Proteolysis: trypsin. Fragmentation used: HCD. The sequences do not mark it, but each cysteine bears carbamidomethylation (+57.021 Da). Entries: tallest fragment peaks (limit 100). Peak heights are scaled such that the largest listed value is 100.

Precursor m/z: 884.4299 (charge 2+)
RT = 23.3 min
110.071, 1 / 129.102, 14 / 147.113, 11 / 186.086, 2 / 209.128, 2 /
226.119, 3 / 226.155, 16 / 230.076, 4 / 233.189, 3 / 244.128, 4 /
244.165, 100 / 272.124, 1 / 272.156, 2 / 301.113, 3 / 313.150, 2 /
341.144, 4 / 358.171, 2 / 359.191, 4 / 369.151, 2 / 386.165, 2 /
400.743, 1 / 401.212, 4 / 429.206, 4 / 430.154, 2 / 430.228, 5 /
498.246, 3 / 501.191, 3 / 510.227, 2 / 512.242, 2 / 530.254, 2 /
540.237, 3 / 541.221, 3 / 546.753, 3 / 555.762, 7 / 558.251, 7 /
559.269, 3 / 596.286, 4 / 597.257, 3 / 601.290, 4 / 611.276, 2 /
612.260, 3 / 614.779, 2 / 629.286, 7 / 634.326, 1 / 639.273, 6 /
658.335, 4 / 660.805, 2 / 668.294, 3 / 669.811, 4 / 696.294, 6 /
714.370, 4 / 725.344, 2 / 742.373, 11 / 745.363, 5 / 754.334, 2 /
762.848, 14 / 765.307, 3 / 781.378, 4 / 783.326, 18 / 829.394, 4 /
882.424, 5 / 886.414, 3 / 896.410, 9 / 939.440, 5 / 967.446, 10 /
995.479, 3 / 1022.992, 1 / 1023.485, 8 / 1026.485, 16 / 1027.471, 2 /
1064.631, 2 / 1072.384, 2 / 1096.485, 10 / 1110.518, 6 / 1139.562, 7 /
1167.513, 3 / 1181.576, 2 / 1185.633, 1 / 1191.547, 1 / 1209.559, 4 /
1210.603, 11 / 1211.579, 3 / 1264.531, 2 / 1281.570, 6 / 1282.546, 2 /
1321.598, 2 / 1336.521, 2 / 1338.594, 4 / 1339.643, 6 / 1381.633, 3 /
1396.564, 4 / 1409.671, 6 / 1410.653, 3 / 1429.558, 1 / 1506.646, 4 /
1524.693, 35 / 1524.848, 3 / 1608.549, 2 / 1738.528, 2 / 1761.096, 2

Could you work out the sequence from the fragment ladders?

From precursor m/z 884.4299 and charge 2+, the neutral mass comes to 1766.845 Da.

Starting from water plus a proton (19.018), the y series reads from the C-terminus:
y1 147.113: +128.095 = K
y2 244.165: +97.052 = P
y3 359.191: +115.026 = D
y4 430.228: +71.037 = A
y5 559.269: +129.041 = E
y6 658.335: +99.066 = V
y7 745.363: +87.028 = S
y8 882.424: +137.061 = H
y9 939.440: +57.016 = G
y10 1026.485: +87.045 = S
y11 1139.562: +113.077 = L/I
y12 1210.603: +71.041 = A
y13 1339.643: +129.040 = E
Mass difference, last y ion to MH+: 428.21 = residues left unassigned

b series, reading in from the N-terminus, initial value a proton (1.007):
b2 244.128: +243.121 = a gap consistent with D + K, or G + W, or R + S
b3 358.171: +114.043 = N
b4 429.206: +71.035 = A
b5 558.251: +129.045 = E
b6 629.286: +71.035 = A
b7 742.373: +113.087 = L/I
b8 829.394: +87.021 = S
b9 886.414: +57.020 = G
b10 1023.485: +137.071 = H
b11 1110.518: +87.033 = S
b? 1409.671: +299.153 = a gap consistent with L/I + W
b? 1524.693: +115.022 = D
How far from the last b ion to MH+ minus water? 225.15 = a gap consistent with K + P

So far the sequence reads <gap 243.121>NAEALSGHSVEADPK, with masses in place of the unread parts. Each L may be isoleucine.

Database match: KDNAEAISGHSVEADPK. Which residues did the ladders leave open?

- KD: calculated 243.122, observed 243.121
Peptide mass: 1766.844 Da (calculated).

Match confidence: 99%
Interpreted peaks: 244.165: y(2), 1524.693: b(15), 226.155: y(2)-H2O, 1026.485: y(10), 762.848: b(15)++, 129.102: y(1)-H2O, 147.113: y(1), 1210.603: y(12), 742.373: b(7), 1023.485: b(10), 555.762: b(11)++, 558.251: b(5), 1139.562: y(11), 629.286: b(6), 1339.643: y(13), 1110.518: b(11), 1409.671: b(14), 882.424: y(8), 430.228: y(4), 939.440: y(9), 745.363: y(7), 244.128: b(2), 230.076: int DN, 669.811: b(13)++, 359.191: y(3), 596.286: b(12)-H2O++, 401.212: a(4), 429.206: b(4), 601.290: a(6), 341.144: b(3)-NH3, 658.335: y(6), 714.370: a(7), 829.394: b(8), 301.113: int DNA, 540.237: b(5)-H2O, 886.414: b(9), 226.119: b(2)-H2O, 541.221: b(5)-NH3, 546.753: b(11)-H2O++, 559.269: y(5), 612.260: b(6)-NH3, 358.171: b(3), 512.242: b(10)++, 1321.598: b(13)-NH3, 186.086: int NA, 430.154: int DNAE, 611.276: b(6)-H2O, 725.344: b(7)-NH3, 530.254: a(5), 369.151: int SGHS, 754.334: b(15)-NH3++, 660.805: b(13)-H2O++, 386.165: int NAEA, 272.124: int AEA, 110.071: imm(H)